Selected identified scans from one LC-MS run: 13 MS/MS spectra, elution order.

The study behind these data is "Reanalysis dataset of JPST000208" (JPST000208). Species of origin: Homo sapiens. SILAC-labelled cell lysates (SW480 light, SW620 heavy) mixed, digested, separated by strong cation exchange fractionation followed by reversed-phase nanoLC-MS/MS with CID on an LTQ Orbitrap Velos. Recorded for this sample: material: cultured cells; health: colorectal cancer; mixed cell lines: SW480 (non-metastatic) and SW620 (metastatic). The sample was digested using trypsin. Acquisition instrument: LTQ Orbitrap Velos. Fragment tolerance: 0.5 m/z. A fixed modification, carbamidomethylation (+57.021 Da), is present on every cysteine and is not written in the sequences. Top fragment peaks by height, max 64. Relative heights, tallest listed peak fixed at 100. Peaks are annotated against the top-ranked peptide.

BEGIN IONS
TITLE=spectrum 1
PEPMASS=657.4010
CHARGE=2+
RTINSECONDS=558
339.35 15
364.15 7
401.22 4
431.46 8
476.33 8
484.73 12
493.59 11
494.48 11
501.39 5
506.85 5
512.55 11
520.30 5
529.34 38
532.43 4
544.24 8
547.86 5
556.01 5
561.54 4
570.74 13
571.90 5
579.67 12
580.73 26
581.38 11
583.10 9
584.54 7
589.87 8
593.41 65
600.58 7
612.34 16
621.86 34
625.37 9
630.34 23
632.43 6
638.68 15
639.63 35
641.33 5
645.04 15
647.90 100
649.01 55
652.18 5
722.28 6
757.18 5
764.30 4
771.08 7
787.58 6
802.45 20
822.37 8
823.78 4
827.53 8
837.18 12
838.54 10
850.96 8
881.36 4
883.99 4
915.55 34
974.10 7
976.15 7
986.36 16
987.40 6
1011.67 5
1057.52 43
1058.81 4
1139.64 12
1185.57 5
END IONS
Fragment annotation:
431.46,y3 +KQR
544.24,y4 +I
802.45,y6 +EE
915.55,y7 +I
986.36,y8 +A
1057.52,y9 +A
529.34,y9(2+)
1185.57,y10 +K
593.41,y10(2+)
512.55,b5
641.33,b6 +E
1011.67,b9 +EIK
1139.64,b10 +Q
647.90,prec-H2O(2+)
987.40,y8+i
Possible identities:
1) KKAAIEEIKQR, probability 99%
Intensity explained: 42%
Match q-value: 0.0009
Taxon: Homo sapiens

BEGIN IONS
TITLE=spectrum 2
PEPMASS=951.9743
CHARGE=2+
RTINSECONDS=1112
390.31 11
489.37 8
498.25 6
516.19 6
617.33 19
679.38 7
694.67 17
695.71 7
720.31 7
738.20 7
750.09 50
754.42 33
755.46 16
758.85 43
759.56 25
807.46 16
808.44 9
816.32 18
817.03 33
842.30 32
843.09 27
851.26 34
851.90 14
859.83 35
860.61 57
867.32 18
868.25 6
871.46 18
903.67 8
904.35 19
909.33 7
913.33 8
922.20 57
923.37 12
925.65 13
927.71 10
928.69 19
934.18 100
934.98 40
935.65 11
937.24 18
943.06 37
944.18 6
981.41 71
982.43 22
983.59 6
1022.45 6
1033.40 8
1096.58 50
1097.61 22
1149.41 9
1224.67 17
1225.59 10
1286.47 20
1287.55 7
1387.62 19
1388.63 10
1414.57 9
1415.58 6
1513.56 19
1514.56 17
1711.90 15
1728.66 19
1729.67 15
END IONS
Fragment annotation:
390.31,y3 +SKR
489.37,y4 +V
617.33,y5 +Q
754.42,y6 +H
867.32,y7 +L
981.41,y8 +N
1096.58,y9 +D
1224.67,y10 +K
1387.62,y11 +Y
694.67,y11(2+)
758.85,y12(2+) +E
816.32,y13(2+) +D
859.83,y14(2+) +S
516.19,b5
679.38,b6 +Y
922.20,b8 +KD
1149.41,b10 +NL
1286.47,b11 +H
1414.57,b12 +Q
1513.56,b13 +V
1728.66,b15 +SK
498.25,b5-H2O
904.35,b8-H2O
807.46,b7 or y13-H2O(2+)
943.06,prec-H2O(2+)
755.46,y6+i
868.25,y7+i
923.37,b8+i
982.43,y8+i
1097.61,y9+i
1225.59,y10+i
1287.55,b11+i
1388.63,y11+i
1415.58,b12+i
1514.56,b13+i
1729.67,b15+i
Possible identities:
1) SPSDEYKDNLHQVSKR, probability 99%
Intensity explained: 55%
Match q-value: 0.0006
Taxon: Homo sapiens

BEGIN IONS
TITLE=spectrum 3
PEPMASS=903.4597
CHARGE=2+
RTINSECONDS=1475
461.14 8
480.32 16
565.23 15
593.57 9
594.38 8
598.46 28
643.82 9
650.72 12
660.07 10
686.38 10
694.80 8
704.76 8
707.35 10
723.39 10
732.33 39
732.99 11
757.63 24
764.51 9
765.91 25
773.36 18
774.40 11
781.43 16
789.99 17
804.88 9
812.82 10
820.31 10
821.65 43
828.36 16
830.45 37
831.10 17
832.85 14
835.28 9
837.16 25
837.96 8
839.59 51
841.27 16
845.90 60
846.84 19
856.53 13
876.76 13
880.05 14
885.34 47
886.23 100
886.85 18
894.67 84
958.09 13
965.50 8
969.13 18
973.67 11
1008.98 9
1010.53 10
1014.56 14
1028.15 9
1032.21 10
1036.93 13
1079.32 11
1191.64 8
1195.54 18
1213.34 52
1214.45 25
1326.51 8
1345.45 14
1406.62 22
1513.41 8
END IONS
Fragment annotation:
461.14,y4
841.27,y7 +NEH
1213.34,y10 +CVI
1326.51,y11 +I
732.33,y12(2+) +H
845.90,y14(2+) +LN
480.32,b4
965.50,b8
1079.32,b9 +N
1345.45,b11 +EH
830.45,b14(2+) +GKE
1195.54,y10-H2O
835.28,b7-NH3
1191.64,b10-NH3
565.23,a5
598.46,y5 or y10-H2O(2+)
894.67,prec-H2O(2+)
1214.45,y10+i
Possible identities:
1) DLNHICVINEHGKEK, probability 99%
Intensity explained: 37%
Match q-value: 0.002
Taxon: Homo sapiens

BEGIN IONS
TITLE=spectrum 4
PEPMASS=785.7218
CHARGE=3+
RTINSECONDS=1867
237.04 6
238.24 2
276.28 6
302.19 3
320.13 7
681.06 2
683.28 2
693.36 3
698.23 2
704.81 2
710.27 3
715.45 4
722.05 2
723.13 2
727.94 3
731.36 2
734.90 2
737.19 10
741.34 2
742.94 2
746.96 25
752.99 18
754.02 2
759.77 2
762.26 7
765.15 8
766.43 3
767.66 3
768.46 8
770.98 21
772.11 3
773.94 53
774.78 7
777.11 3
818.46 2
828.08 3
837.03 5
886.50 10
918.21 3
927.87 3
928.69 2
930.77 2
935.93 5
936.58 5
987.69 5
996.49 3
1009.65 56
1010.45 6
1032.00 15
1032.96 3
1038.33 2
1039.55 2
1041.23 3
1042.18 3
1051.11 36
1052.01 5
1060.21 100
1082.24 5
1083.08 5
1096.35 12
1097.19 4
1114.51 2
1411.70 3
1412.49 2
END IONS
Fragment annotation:
886.50,y15(2+)
935.93,y16(2+) +V
1009.65,y17(2+) +F
1060.21,y18(2+) +T
752.99,y19(3+) +H
237.04,b2 +VH
1041.23,b18(2+)
737.19,b19(3+) +K
1051.11,y18-H2O(2+)
746.96,y19-H2O(3+)
320.13,b3-H2O
996.49,b17-H2O(2+)
1032.00,b18-H2O(2+)
1096.35,b19-H2O(2+)
Possible identities:
1) VHTFVVDCSNREDIYSSAKK, probability 90%
Intensity explained: 57%
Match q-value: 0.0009
Taxon: Homo sapiens

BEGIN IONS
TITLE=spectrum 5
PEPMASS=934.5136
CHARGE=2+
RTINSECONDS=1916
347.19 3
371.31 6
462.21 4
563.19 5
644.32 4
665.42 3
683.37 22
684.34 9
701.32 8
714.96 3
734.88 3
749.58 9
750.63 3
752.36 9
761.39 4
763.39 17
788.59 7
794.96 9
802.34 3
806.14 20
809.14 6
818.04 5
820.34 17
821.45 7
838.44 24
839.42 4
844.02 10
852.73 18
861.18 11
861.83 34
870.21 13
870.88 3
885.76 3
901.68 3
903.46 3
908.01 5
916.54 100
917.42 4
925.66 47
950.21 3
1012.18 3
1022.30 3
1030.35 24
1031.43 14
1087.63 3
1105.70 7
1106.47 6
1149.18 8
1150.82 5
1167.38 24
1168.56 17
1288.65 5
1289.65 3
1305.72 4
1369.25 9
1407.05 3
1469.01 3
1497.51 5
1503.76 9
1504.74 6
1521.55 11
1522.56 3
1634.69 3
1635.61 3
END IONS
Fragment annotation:
347.19,y3 +LSK
462.21,y4 +D
563.19,y5 +T
763.39,y7 +SI
1030.35,y10 +PGI
1167.38,y11 +H
1369.25,y13 +SD
1497.51,y14 +K
749.58,y14(2+)
806.14,y15(2+) +I
870.21,y16(2+) +K
701.32,b6
838.44,b7 +H
1521.55,b14
1634.69,b15 +L
861.83,b16(2+) +S
683.37,b6-H2O
820.34,b7-H2O
1288.65,b12-NH3
1503.76,b14-H2O
752.36,b14-H2O(2+)
925.66,prec-H2O(2+)
684.34,b6-H2O+i
821.45,b7-H2O+i
839.42,b7+i
1031.43,y10+i
1168.56,y11+i
1289.65,b12-NH3+i
1504.74,b14-H2O+i
1522.56,b14+i
1635.61,b15+i
Possible identities:
1) EKIKSDHPGISITDLSK, probability 99%
Intensity explained: 60%
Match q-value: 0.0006
Taxon: Homo sapiens

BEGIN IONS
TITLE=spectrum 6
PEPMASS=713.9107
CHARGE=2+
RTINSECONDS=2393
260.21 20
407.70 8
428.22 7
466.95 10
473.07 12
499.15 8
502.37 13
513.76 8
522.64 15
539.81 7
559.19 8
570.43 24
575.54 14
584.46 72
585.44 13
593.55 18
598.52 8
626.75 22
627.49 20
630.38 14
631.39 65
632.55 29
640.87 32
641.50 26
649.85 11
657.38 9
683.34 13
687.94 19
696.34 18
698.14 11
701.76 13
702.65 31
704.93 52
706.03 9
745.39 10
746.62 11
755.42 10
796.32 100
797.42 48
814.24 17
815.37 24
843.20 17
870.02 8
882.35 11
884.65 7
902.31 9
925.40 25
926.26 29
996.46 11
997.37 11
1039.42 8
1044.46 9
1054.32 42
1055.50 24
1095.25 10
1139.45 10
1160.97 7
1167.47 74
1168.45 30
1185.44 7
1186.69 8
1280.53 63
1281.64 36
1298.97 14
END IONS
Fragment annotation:
260.21,y2 +LK
502.37,y4 +EI
631.39,y5 +E
843.20,y7 +PD
1185.44,y9 +WR
593.55,y9(2+)
657.38,y10(2+) +K
428.22,b3 +LKW
796.32,b6 +RPD
925.40,b7 +E
1054.32,b8 +E
1167.47,b9 +I
1280.53,b10 +L
640.87,b10(2+)
584.46,b4 or b9(2+)
704.93,prec-H2O(2+)
632.55,y5+i
797.42,b6+i
1055.50,b8+i
1168.45,b9+i
1281.64,b10+i
Possible identities:
1) LKWRPDEEILK, probability 99%
Intensity explained: 58%
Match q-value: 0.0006
Taxon: Homo sapiens

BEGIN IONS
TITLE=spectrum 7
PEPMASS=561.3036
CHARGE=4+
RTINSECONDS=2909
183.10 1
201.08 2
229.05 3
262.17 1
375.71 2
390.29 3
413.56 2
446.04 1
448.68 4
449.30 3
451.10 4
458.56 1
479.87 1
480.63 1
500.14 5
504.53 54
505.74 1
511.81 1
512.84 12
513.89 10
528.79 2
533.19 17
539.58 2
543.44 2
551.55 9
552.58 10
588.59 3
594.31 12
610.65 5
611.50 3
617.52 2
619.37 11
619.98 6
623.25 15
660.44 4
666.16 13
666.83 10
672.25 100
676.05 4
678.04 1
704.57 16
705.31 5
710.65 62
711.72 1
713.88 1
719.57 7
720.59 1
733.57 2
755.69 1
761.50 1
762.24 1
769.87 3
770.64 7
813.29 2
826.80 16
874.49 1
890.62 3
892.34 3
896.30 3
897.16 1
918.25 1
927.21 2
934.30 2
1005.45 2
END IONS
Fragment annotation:
390.29,y3 +KSR
896.30,y7
448.68,y7(2+)
512.84,y8(2+) +K
676.05,y11(2+) +LNV
451.10,y11(3+)
719.57,y12(2+) +S
769.87,y13(2+) +T
826.80,y14(2+) +L
890.62,y15(2+) +K
594.31,y15(3+)
934.30,y16(2+) +S
623.25,y16(3+)
672.25,y17(3+) +F
710.65,y18(3+) +D
229.05,b2 +ID
892.34,b8
1005.45,b9 +L
666.83,y11-H2O(2+)
551.55,b10-H2O(2+) or y14(3+)
619.37,y5 or y10(2+)
704.57,b6 or y18-H2O(3+)
897.16,y7+i
Possible identities:
1) IDFSKLTSLNVKYNNDKSR, probability 99%
Intensity explained: 62%
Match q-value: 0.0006

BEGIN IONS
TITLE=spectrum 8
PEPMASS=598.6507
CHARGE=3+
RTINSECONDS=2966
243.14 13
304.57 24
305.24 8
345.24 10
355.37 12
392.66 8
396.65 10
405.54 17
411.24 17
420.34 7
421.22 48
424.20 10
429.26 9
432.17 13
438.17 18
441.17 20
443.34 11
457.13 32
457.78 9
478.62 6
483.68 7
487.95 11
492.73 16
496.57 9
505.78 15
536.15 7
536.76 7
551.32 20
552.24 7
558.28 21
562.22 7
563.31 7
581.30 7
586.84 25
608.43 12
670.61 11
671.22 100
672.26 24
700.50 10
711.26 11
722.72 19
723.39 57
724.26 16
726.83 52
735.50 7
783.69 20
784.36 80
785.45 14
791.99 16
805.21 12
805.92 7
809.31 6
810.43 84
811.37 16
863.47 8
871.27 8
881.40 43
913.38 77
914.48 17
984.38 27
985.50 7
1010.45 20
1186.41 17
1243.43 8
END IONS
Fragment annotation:
913.38,y7
457.13,y7(2+)
305.24,y7(3+)
562.22,y9(2+) +LP
671.22,b5
881.40,b7 +LP
441.17,b7(2+)
863.47,b7-H2O
432.17,b7-H2O(2+)
505.78,y8(2+) or b8(2+)
784.36,y6 or b6
1010.45,y8 or b8
672.26,b5+i
914.48,y7+i
Possible identities:
1) LYHKELPENYKTMK, probability 85%
2) another sequence or form, probability 15%
Intensity explained: 36%
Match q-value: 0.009
Taxon: Homo sapiens

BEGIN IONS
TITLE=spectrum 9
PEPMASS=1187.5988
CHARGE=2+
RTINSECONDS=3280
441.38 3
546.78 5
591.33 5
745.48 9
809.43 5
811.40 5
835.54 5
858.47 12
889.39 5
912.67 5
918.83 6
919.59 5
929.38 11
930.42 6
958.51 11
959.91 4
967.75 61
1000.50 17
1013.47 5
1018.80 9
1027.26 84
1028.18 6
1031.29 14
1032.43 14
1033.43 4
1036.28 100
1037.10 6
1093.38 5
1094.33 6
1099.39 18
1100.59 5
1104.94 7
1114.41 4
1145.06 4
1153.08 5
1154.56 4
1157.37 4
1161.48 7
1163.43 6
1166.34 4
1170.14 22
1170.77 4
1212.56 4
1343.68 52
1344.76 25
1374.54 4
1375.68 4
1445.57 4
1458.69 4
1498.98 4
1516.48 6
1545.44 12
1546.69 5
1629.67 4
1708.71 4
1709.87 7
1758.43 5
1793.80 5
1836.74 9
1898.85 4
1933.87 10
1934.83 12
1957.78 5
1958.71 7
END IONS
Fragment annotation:
745.48,y6
858.47,y7 +I
929.38,y8 +A
1000.50,y9 +A
1099.39,y10 +V
1212.56,y11 +I
1343.68,y12 +M
1458.69,y13 +D
1545.44,y14 +S
1708.71,y15 +Y
1836.74,y16 +K
918.83,y16(2+)
1933.87,y17 +P
967.75,y17(2+)
1036.28,y18(2+) +H
1093.38,y19(2+) +D
1031.29,b9
1374.54,b12 +MIV
1445.57,b13 +A
1516.48,b14 +A
1629.67,b15 +I
1957.78,b18 +QAE
958.51,y17-H2O(2+)
1027.26,y18-H2O(2+)
811.40,b7-H2O
1013.47,b9-H2O
930.42,y8+i
1344.76,y12+i
1375.68,b12+i
1934.83,y17+i
1958.71,b18+i
Possible identities:
1) STDHPKYSDMIVAAIQAEKNR, probability 99%
Intensity explained: 73%
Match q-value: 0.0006
Taxon: Homo sapiens

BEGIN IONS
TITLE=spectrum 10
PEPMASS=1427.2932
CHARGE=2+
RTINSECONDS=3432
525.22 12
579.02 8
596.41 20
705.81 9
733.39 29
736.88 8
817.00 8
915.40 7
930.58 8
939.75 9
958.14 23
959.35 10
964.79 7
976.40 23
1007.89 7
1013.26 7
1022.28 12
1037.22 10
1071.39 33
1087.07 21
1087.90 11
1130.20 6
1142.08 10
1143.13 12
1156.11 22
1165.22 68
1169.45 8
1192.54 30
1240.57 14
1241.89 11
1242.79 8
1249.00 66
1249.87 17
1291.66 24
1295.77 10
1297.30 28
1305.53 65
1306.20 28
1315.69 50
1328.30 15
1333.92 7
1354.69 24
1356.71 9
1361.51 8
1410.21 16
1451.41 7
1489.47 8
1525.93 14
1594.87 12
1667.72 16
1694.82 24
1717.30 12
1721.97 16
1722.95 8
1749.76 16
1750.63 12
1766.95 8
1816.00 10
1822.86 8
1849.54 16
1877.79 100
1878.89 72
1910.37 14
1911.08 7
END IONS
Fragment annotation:
525.22,y5
596.41,y6 +A
976.40,y10
1694.82,y16
1822.86,y18 +GA
1037.22,y20(2+) +YS
1143.13,y22(2+) +VL
1192.54,y23(2+) +V
1315.69,b13
1525.93,b15 +PL
1749.76,b17 +SH
1877.79,b18 +Q
1165.22,b23(2+)
1249.00,b25(2+) +PA
1305.53,b26(2+) +L
1013.26,b10-H2O
1594.87,b16-H2O
1750.63,b17+i
1878.89,b18+i
Possible identities:
1) AVLGEVVLYSGARPLSHQPGPEAPALPK, probability 99%
Intensity explained: 51%
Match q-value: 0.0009
Taxon: Homo sapiens

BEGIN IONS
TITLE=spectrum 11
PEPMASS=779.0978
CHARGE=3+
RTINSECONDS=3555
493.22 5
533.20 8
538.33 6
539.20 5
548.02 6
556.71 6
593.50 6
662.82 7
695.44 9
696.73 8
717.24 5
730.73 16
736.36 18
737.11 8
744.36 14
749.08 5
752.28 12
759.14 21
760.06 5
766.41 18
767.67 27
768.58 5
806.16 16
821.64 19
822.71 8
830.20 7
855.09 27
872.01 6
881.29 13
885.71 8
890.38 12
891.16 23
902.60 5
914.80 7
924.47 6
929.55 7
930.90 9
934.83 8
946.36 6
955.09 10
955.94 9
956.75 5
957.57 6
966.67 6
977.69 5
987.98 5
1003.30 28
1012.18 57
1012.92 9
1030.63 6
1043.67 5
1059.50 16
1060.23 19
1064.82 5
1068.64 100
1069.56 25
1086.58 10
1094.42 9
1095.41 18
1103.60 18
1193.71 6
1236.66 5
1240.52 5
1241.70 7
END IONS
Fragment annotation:
695.44,y5
766.41,y6 +A
1094.42,y9 +SLK
855.09,y14(2+)
890.38,y15(2+) +A
955.09,y16(2+) +E
1012.18,y17(2+) +N
1068.64,y18(2+) +I
1241.70,b11
966.67,b17(2+)
1030.63,b18(2+) +K
1095.41,b19(2+) +E
730.73,b19(3+)
538.33,b5-H2O
Possible identities:
1) AKINEAVECLLSLKAQYKEK, probability 99%
Intensity explained: 38%
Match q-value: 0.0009
Taxon: Homo sapiens

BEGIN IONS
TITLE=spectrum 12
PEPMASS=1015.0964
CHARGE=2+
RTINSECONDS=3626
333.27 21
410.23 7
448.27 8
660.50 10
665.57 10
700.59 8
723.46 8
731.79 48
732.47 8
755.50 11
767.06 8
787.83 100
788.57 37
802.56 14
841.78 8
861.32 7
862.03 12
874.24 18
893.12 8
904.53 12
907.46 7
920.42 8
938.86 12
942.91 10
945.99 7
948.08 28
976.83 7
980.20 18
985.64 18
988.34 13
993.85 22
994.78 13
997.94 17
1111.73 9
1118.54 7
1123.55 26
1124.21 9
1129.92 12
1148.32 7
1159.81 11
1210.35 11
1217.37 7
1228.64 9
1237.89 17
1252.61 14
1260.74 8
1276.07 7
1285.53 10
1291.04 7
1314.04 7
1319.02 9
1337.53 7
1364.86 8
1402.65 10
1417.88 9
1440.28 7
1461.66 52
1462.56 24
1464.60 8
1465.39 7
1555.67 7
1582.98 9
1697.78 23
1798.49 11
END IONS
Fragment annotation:
333.27,y3 +TGR
448.27,y4 +D
660.50,y6 +LV
788.57,y7 +K
1123.55,y10 +TPH
1364.86,y12 +LQ
1461.66,y13 +P
731.79,y13(2+)
787.83,y14(2+) +I
665.57,b6
907.46,y8-H2O
893.12,y16-H2O(2+)
1462.56,y13+i
Possible identities:
1) LLLDIPLQTPHKLVDTGR, probability 99%
Intensity explained: 39%
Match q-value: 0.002

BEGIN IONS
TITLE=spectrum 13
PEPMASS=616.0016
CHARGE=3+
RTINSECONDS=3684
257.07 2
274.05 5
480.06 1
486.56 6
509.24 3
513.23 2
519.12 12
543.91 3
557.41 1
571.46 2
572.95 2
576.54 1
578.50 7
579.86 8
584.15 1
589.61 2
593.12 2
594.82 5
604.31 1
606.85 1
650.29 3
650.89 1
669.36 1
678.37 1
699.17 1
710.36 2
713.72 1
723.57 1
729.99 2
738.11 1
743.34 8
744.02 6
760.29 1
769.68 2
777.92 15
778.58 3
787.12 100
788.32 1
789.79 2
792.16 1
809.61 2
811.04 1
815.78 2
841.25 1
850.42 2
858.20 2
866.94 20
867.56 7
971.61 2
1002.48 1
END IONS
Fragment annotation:
486.56,y8(2+)
543.91,y9(2+) +D
650.29,y11(2+) +NV
787.12,y13(2+) +SW
866.94,y14(2+) +C
578.50,y14(3+)
274.05,b2 +IC
519.12,y13-H2O(3+) or a4
Possible identities:
1) ICSWNVDGLRAWIKK, probability 99%
Intensity explained: 60%
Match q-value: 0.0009
Taxon: Homo sapiens